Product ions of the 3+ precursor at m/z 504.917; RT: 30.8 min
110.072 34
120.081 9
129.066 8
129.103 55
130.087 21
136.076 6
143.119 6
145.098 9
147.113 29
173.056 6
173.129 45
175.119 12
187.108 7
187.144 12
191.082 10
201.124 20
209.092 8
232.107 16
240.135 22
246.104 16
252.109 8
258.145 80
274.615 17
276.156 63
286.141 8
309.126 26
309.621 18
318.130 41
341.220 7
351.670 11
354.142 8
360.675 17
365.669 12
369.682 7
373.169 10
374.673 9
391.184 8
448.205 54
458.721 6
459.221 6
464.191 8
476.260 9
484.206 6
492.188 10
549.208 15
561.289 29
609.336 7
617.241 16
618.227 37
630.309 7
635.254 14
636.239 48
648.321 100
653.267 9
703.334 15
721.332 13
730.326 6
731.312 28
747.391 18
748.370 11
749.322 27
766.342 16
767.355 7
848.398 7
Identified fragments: y6 = 648.321, y2-H2O = 258.145, y2 = 276.156, y1-H2O = 129.103, y4 = 448.205, b6-NH3 = 636.239, SL-CO internal = 173.129, b6-H2O^2+ = 318.130, H immonium = 110.072, y1 = 147.113, y5 = 561.289, b7-NH3 = 749.322, y1-NH3 = 130.087, SL internal = 201.124, y7 = 747.391, b5-H2O^2+ = 274.615, b4-H2O^2+ = 246.104, b7 = 766.342, b5-NH3 = 549.208, b6-H2O = 635.254, y3-H2O = 373.169, b4-NH3 = 492.188, b6 = 653.267, b7-H2O^2+ = 374.673, NH internal = 252.109, b3-H2O = 354.142, LGD internal = 286.141, y3 = 391.184, b8-NH3 = 848.398, y6-H2O = 630.309, VS internal = 187.108, GD internal = 173.056
Suggested sequence: QENHGSLVSLGDEK
Assignment confidence: 0.99
Other possibilities: none found
Mods: none; Chemical formula: C62H101N19O25; Explained intensity: 68%; Cleavages seen: 8 of 13; Source protein: Zinc finger protein with KRAB and SCAN domains 3 (ZKSCAN3, Q9BRR0); Residues: 243-256; Precursor neutral mass: 1511.729 Da; Order taken from the database: Q1-S6

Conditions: The sample was obtained from Homo sapiens. The proteins had been digested by trypsin. Spectra were acquired by HCD fragmentation.